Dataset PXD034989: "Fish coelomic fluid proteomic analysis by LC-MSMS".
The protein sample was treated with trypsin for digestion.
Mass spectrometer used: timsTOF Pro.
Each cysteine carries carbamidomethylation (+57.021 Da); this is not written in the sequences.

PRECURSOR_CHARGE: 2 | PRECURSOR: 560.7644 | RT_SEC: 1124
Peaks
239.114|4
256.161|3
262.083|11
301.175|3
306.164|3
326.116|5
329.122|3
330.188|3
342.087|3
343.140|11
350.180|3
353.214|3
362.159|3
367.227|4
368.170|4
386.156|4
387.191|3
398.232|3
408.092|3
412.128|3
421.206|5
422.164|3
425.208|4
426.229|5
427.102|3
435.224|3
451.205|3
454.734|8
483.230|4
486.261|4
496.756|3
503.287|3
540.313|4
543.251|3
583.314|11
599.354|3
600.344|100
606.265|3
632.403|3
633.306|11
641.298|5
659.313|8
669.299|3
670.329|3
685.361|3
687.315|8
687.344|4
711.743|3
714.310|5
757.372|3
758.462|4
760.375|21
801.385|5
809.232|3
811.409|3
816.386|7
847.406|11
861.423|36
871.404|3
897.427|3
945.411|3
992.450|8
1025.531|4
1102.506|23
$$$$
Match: QMTCPQSLR
Confidence: very high, 99%
Elemental formula: C44H77N15O15S2
Precursor mass error: -2.0 ppm
Matched intensity: 46%
Backbone bonds with an ion: 5 of 8
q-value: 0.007
Precursor neutral mass: 1119.514 Da
Matched peaks:
600.344  y5
861.423  y7
760.375  y6
343.140  b3-H2O
262.083  internal-TC
583.314  y5-NH3
992.450  y8
486.261  y4-NH3
503.287  y4